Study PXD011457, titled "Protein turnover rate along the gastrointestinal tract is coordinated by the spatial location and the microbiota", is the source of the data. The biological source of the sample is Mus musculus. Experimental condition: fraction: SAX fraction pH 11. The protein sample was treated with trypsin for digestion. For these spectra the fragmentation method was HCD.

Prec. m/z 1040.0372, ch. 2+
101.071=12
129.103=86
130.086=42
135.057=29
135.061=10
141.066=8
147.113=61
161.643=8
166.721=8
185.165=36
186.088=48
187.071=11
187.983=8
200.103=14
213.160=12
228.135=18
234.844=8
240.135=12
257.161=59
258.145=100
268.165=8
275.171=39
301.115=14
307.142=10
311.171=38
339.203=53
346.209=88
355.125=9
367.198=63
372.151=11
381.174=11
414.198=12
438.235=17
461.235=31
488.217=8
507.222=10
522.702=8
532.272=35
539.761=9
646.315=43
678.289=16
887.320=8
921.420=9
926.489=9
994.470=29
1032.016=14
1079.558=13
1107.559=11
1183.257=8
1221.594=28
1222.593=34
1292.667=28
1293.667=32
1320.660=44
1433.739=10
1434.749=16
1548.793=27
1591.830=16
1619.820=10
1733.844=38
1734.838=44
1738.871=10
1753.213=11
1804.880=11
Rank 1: [-17.0265]-QAALAGNDRNINVLNADAQK (prob. 99%)
PTMs: cyclisation to pyroglutamate on the N-terminus | Chemical formula: C86H143N29O31 | Matched intensity: 79% | Source protein: Golgi membrane protein 1 (Golm1, Q91XA2) | Residues: 346-365 | Observed mass: 2078.060 Da
Matched peaks: 101.071 = imm Q | 129.103 = y1-H2O+ | 130.086 = y1-NH3+ | 147.113 = y1+ | 185.165 = int. VL-CO | 186.088 = int. NA | 187.071 = int. AD | 200.103 = int. AQ | 213.160 = int. VL | 228.135 = int. NI | 257.161 = y2-H2O+ | 258.145 = y2-NH3+ | 275.171 = y2+ | 301.115 = int. NAD | 339.203 = a4+ | 346.209 = y3+ | 367.198 = b4+ | 372.151 = int. NADA | 414.198 = int. LNAD | 438.235 = b5+ | 461.235 = y4+ | 532.272 = y5+ | 646.315 = y6+ | 994.470 = b10+ | 1079.558 = a11+ | 1107.559 = b11+ | 1221.594 = b12+ | 1222.593 = b12+ isotope | 1292.667 = a13+ | 1293.667 = a13+ isotope | 1320.660 = b13+ | 1433.739 = b14+ | 1434.749 = b14+ isotope | 1733.844 = b17+ | 1734.838 = b17+ isotope | 1804.880 = b18+